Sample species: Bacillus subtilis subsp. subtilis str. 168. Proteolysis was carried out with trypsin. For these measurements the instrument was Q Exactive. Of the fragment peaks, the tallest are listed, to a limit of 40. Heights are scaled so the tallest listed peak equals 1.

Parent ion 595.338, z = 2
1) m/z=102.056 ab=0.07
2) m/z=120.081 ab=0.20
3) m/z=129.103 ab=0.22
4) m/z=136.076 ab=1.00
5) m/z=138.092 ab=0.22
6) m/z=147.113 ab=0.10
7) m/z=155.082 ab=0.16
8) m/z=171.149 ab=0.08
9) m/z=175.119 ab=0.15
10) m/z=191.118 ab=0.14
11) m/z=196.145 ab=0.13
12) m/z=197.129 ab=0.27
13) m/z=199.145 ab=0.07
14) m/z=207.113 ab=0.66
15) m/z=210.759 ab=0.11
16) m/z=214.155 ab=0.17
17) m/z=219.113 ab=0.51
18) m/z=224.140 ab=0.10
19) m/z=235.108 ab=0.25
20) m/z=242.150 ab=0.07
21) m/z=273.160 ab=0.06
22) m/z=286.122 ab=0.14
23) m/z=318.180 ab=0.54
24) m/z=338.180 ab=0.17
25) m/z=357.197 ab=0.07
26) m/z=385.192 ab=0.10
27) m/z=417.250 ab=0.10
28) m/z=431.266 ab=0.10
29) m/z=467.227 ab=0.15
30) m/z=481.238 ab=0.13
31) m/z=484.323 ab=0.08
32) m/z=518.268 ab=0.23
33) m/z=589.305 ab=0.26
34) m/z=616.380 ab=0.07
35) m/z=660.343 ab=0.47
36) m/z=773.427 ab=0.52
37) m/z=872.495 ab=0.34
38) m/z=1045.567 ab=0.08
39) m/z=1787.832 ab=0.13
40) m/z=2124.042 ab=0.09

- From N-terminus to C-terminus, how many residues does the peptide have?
  Residues: 12.

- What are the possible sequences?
  1) FAVVLAAGQGTR (99%)

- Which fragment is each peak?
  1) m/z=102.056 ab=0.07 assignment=n/a
2) m/z=120.081 ab=0.20 assignment=imm. F
3) m/z=129.103 ab=0.22 assignment=n/a
4) m/z=136.076 ab=1.00 assignment=n/a
5) m/z=138.092 ab=0.22 assignment=n/a
6) m/z=147.113 ab=0.10 assignment=n/a
7) m/z=155.082 ab=0.16 assignment=n/a
8) m/z=171.149 ab=0.08 assignment=internal-VV-CO
9) m/z=175.119 ab=0.15 assignment=y1+
10) m/z=191.118 ab=0.14 assignment=a2+
11) m/z=196.145 ab=0.13 assignment=n/a
12) m/z=197.129 ab=0.27 assignment=n/a
13) m/z=199.145 ab=0.07 assignment=internal-VV
14) m/z=207.113 ab=0.66 assignment=n/a
15) m/z=210.759 ab=0.11 assignment=n/a
16) m/z=214.155 ab=0.17 assignment=n/a
17) m/z=219.113 ab=0.51 assignment=b2+
18) m/z=224.140 ab=0.10 assignment=n/a
19) m/z=235.108 ab=0.25 assignment=n/a
20) m/z=242.150 ab=0.07 assignment=n/a
21) m/z=273.160 ab=0.06 assignment=n/a
22) m/z=286.122 ab=0.14 assignment=n/a
23) m/z=318.180 ab=0.54 assignment=b3+
24) m/z=338.180 ab=0.17 assignment=n/a
25) m/z=357.197 ab=0.07 assignment=n/a
26) m/z=385.192 ab=0.10 assignment=n/a
27) m/z=417.250 ab=0.10 assignment=b4+
28) m/z=431.266 ab=0.10 assignment=n/a
29) m/z=467.227 ab=0.15 assignment=n/a
30) m/z=481.238 ab=0.13 assignment=n/a
31) m/z=484.323 ab=0.08 assignment=n/a
32) m/z=518.268 ab=0.23 assignment=y5+
33) m/z=589.305 ab=0.26 assignment=y6+
34) m/z=616.380 ab=0.07 assignment=n/a
35) m/z=660.343 ab=0.47 assignment=y7+
36) m/z=773.427 ab=0.52 assignment=y8+
37) m/z=872.495 ab=0.34 assignment=y9+
38) m/z=1045.567 ab=0.08 assignment=n/a
39) m/z=1787.832 ab=0.13 assignment=n/a
40) m/z=2124.042 ab=0.09 assignment=n/a

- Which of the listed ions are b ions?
  b2, b3 and b4.

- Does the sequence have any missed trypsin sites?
  No.